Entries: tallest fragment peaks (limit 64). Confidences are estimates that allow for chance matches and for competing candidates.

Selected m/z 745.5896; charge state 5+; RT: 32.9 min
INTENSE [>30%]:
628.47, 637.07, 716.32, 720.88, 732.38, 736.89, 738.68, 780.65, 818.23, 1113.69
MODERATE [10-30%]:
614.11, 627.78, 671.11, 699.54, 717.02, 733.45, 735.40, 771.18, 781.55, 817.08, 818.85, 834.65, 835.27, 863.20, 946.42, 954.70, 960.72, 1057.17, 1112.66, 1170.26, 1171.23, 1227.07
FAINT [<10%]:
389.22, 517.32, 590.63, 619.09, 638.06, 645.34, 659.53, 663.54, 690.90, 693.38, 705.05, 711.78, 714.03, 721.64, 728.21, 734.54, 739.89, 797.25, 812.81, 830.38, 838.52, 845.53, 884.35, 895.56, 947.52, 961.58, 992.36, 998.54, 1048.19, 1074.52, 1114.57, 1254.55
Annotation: 389.22 y3, 517.32 y5, 645.34 y6, 732.38 y7, 845.53 y8, 946.42 y9, 1074.52 y10, 637.07 y12(2+), 693.38 y13(2+), 659.53 b12(2+), 1057.17 b21(2+), 1113.69 b22(2+), 1170.26 b23(2+), 780.65 b23(3+), 1227.07 b24(2+), 818.23 b24(3+), 960.72 b28(3+), 1254.55 y12-18, 1048.19 b21-18(2+), 733.45 y7+i, 947.52 y9+i
Sequence: VISHAISEHVEDAGVHSGDATLILPTQTISQGAIEK
Match probability: 90%
Mods: none | Theoretical neutral mass: 3722.9115 Da | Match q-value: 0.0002 | From protein: Carbamoyl-phosphate synthase [ammonia], mitochondrial (CPS1, A0A5F5PLR6)

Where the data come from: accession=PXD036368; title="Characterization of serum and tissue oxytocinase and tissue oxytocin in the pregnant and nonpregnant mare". Sample from Equus caballus. Proteins were digested with trypsin. Instrument used: Orbitrap Fusion. Fragments were measured at unit resolution, so match them within 0.5 m/z.